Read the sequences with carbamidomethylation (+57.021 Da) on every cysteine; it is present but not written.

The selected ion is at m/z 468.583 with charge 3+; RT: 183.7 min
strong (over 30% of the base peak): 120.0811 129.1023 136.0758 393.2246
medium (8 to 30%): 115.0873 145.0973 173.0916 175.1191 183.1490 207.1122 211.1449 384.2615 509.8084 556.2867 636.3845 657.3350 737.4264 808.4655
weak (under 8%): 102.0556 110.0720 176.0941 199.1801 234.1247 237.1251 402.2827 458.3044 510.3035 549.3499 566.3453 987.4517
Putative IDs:
- TAILSGGFTYFAR, probability 90%
Elemental formula: C66H98N16O18; Matched intensity: 52%; Backbone bonds with an ion: 5 of 12; Precursor neutral mass: 1402.727 Da
Labelled peaks:
  120.0811 imm F
  136.0758 imm Y
  145.0973 a2
  173.0916 b2
  175.1191 y1
  393.2246 y3
  556.2867 y4
  657.3350 y5

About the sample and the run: The sample was taken from Pseudomonas putida KT2440. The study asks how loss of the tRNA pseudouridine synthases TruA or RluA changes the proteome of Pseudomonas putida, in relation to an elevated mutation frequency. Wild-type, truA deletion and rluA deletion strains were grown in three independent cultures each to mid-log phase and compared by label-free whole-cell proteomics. Recorded for this sample: strain: PaW85 (KT2440 isogenic); material: whole cells; genotype: wild type; medium: M9 glucose + casamino acids; time: mid-log phase. The sample was digested using trypsin. Which instrument? LTQ Orbitrap XL.